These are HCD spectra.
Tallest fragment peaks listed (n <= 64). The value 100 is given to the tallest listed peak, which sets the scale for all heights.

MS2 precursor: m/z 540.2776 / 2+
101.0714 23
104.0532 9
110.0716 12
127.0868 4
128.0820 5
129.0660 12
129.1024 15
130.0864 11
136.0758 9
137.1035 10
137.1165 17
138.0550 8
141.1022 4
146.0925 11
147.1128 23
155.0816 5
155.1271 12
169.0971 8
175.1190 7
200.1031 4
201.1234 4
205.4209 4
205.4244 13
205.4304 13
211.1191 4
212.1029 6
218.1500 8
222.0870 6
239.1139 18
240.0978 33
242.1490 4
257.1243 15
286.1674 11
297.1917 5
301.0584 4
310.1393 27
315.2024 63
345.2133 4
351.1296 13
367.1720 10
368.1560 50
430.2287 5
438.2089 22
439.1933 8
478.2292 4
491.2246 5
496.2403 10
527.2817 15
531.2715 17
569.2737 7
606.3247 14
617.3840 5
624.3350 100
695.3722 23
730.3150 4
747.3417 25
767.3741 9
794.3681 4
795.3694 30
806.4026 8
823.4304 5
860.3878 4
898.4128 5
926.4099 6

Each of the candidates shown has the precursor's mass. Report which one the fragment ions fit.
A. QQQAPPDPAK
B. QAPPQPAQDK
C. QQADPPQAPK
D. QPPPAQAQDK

A. Matching b and y ions: 9 for A, 2 for B, 4 for C and 1 for D.

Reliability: almost certain
Annotated peaks: {"a1": 101.0714, "y1-H2O": 129.1024, "y1-NH3": 130.0864, "int AP-CO": 141.1022, "y1": 147.1128, "int AP": 169.0971, "int QA": 200.1031, "y2-NH3": 201.1234, "y2": 218.1500, "b2-H2O": 239.1139, "b2-NH3": 240.0978, "b2": 257.1243, "y3-H2O": 297.1917, "int PPD": 310.1393, "y3": 315.2024, "b3-H2O": 367.1720, "b3-NH3": 368.1560, "y4": 430.2287, "b4-H2O": 438.2089, "b4-NH3": 439.1933, "int PPDPA": 478.2292, "y5": 527.2817, "precursor-H2O 2+": 531.2715, "y6-H2O": 606.3247, "y6": 624.3350, "y7": 695.3722, "b7-H2O": 747.3417, "y8-NH3": 806.4026, "y8": 823.4304}